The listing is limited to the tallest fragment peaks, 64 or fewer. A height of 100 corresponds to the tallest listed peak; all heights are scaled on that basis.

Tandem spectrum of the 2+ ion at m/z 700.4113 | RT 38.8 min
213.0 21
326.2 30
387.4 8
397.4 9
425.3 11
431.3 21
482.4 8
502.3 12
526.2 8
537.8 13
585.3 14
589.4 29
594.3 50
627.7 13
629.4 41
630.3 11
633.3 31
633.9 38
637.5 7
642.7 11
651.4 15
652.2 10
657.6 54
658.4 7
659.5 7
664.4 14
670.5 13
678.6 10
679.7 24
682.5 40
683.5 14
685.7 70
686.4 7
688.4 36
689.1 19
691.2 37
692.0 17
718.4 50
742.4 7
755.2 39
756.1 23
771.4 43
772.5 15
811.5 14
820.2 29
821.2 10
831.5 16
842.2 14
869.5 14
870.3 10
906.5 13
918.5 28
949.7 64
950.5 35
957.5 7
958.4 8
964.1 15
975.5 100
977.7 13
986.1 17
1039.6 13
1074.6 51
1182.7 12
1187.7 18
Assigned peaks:
b2: 213.0
b3: 326.2
a4: 397.4
b4: 425.3
y4: 431.3
b5: 482.4
y5: 502.3
y11²⁺: 537.8
y6: 589.4
y12²⁺: 594.3
b7-H2O: 664.4
b7: 682.5
b7 iso1: 683.5
p-H2O²⁺: 691.2
y7: 718.4
b8: 811.5
y8: 831.5
y9: 918.5
y10-H2O: 957.5
y10-NH3: 958.4
y10: 975.5
y11: 1074.6
b12: 1182.7
y12: 1187.7
Best match: VLIVGSLESANVAK
Match probability: 0.99
Mods: none
Chemical formula: C62H110N16O20
Explained intensity: 42%
Backbone bonds with an ion: 10 of 13
Source protein: Uncharacterized protein (Tb09.211.1880, Q38DW6)
Protein positions: 253-266
Order not shown by the fragments: V1-L2, N11-V12, A13-K14

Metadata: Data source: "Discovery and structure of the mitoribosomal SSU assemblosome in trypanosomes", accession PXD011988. Origin (species): Trypanosoma brucei brucei TREU927. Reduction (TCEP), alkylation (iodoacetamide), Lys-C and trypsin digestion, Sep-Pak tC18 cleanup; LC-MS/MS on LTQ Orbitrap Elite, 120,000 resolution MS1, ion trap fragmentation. Sample details: strain: TREU927; material: affinity-purified mitoribosomal small subunit assembly intermediate. Digestion of the proteins employed trypsin. The experiment used LTQ Orbitrap Elite as its mass spectrometer. Fragment masses are of low resolution, good to about 0.5 m/z.